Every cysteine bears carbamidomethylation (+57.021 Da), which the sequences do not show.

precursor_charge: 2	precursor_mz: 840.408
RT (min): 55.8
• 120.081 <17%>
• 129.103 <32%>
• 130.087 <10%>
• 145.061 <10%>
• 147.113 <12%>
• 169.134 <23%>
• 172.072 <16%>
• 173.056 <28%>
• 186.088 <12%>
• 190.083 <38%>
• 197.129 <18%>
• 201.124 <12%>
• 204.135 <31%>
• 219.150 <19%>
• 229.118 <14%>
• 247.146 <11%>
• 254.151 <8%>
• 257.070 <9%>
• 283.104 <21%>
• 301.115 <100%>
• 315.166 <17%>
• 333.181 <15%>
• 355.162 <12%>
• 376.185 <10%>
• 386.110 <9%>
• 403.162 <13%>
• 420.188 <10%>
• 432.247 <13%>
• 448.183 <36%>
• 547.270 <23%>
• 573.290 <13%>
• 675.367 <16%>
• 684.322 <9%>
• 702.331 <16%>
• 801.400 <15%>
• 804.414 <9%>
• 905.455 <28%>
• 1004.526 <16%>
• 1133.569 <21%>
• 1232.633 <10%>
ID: DGQFVEVTEKDVEGK (99%)
Modified residues: none
Molecular formula: C72H114N18O28
Monoisotopic mass: 1678.8050 Da
Intensity explained: 74%
Protein: Alkyl hydroperoxide reductase C (ahpC, B4ETU3)
Residues: 18-32
Organism: Proteus mirabilis
Order not shown by the fragments: D1-G2, V5-E6
Assigned peaks: 147.113 is y1, 204.135 is y2, 333.181 is y3, 432.247 is y4, 547.270 is y5, 675.367 is y6, 804.414 is y7, 905.455 is y8, 1004.526 is y9, 1232.633 is y11, 173.056 is b2, 301.115 is b3, 448.183 is b4, 1133.569 is b10, 129.103 is y1-18, 130.087 is y1-17, 315.166 is y3-18, 283.104 is b3-18, 145.061 is a2, 420.188 is a4, 186.088 is internal GQ, 201.124 is internal VT, 219.150 is internal FV-28, 229.118 is internal VE, 247.146 is internal FV, 376.185 is internal FVE, 120.081 is immonium F

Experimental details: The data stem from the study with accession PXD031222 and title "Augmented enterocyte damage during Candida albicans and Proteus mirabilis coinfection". The study's record names Candida albicans and Proteus mirabilis HI4320. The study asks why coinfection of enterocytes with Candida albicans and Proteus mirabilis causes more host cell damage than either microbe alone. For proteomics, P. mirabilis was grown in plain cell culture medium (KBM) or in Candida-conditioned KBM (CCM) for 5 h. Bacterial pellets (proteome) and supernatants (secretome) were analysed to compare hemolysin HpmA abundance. Pellets were bead-beaten in SDS lysis buffer; supernatants were concentrated on C4 SPE. Proteins were reduced, alkylated, acetone-precipitated and digested with trypsin/LysC. Nano-LC on a 50 cm C18 column, positive ESI, Q Exactive HF data-dependent Top15 HCD, label-free. The sample was digested using trypsin. Tandem mass spectra were obtained on Q Exactive HF.